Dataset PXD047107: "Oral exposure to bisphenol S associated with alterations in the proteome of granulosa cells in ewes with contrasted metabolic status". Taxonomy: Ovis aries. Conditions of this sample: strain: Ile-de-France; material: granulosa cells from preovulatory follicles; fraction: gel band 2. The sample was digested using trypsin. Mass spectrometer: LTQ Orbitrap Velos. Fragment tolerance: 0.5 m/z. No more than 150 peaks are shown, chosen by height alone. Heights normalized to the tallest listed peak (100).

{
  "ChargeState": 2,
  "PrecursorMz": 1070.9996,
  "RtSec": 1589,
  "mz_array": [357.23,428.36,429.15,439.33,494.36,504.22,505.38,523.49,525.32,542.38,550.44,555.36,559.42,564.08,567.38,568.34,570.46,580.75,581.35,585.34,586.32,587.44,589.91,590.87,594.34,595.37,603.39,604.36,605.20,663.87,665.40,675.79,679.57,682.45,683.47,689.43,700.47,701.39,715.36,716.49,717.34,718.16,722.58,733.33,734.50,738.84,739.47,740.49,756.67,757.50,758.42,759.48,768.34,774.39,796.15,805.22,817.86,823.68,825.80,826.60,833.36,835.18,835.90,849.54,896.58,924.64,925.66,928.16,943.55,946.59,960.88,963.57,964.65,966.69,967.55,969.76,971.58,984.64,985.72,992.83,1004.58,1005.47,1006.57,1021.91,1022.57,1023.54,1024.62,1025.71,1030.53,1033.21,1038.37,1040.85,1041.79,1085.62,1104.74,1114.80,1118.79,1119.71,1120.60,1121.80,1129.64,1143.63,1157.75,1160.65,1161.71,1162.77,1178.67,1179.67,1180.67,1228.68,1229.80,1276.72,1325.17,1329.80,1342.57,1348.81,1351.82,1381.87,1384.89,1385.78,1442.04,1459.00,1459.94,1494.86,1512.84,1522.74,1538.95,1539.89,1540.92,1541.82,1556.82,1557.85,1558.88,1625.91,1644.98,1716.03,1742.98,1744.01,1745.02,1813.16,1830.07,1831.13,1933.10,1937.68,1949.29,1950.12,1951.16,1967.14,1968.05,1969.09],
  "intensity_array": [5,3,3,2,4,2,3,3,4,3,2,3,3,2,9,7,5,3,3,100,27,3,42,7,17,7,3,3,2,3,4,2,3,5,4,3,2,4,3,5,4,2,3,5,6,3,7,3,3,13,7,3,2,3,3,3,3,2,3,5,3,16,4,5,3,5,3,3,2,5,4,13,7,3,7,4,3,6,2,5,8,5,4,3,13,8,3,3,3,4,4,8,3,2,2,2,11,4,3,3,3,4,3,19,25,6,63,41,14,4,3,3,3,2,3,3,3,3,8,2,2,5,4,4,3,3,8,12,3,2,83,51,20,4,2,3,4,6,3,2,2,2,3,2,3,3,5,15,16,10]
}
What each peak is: 585.34 is y5, 700.47 is y6 +D, 757.50 is y7 +G, 984.64 is y9 +AR, 1178.67 is y11 +GH, 589.91 is y11²⁺, 835.18 is y16²⁺, 587.44 is b5, 734.50 is b6 +F, 963.57 is b9 +GGD, 1157.75 is b11 +GH, 1228.68 is b12 +A, 1384.89 is b13 +R, 1556.82 is b15 +GD, 1742.98 is b17 +SV, 1830.07 is b18 +S, 1967.14 is b19 +H, 567.38 is y5-H2O, 682.45 is y6-H2O, 739.47 is y7-H2O, 896.58 is y8-NH3, 967.55 is y9-NH3, 1160.65 is y11-H2O, 1161.71 is y11-NH3, 1276.72 is y12-NH3, 570.46 is b5-NH3, 716.49 is b6-H2O, 774.39 is b7-NH3, 946.59 is b9-NH3, 1539.89 is b15-NH3, 1625.91 is b16-H2O, 559.42 is a5, 1129.64 is a11, 586.32 is y5 iso1, 758.42 is y7 iso1, 964.65 is b9 iso1, 985.72 is y9 iso1, 1162.77 is y11-NH3 iso1, 1179.67 is y11 iso1, 1229.80 is b12 iso1, 1385.78 is b13 iso1, 1540.92 is b15-NH3 iso1, 1557.85 is b15 iso1, 1831.13 is b18 iso1, 1968.05 is b19 iso1
Putative peptide: MVLENFGGDGHARGDSVSHR
Est. probability: 0.99
Modifications: none; Explained intensity: 61%; Cleavages seen: 12 of 19; Residues whose order the peaks leave open: M1-E4, G7-D9, G10-H11, S16-V17